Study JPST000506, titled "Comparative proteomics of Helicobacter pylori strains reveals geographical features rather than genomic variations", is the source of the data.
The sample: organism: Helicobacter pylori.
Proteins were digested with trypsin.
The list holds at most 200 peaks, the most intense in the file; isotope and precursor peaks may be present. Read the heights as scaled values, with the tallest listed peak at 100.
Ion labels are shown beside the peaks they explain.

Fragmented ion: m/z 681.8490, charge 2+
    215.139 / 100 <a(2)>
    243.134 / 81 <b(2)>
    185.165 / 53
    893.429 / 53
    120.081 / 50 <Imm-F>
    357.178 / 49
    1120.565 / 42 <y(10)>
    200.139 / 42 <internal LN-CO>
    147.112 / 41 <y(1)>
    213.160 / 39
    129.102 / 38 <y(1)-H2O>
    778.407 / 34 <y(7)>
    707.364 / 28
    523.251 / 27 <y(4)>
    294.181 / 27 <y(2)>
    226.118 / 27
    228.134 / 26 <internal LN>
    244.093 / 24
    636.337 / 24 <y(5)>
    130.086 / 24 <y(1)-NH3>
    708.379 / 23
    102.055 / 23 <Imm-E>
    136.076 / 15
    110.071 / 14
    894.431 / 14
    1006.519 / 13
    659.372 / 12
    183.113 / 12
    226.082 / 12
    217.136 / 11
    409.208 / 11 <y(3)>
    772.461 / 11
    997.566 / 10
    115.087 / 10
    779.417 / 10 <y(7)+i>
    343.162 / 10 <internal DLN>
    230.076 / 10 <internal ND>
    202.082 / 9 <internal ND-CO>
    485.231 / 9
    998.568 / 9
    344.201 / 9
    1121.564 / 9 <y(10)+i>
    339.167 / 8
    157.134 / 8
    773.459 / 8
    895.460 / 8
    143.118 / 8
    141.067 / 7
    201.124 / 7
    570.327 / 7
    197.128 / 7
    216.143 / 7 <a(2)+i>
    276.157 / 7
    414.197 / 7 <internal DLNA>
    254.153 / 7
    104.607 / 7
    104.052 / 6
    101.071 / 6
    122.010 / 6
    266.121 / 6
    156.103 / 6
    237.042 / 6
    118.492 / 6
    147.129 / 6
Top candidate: IEDLNAALNDFK (confidence 99%)
Formula: C60H95N15O21
Mass error: +0.6 ppm
Backbone bonds with an ion: 7 of 11
Protein: Cytotoxin associated protein A (cagA, C8YSB6)
Residues: 744-755
Order taken from the database: I1-E2, D3-N5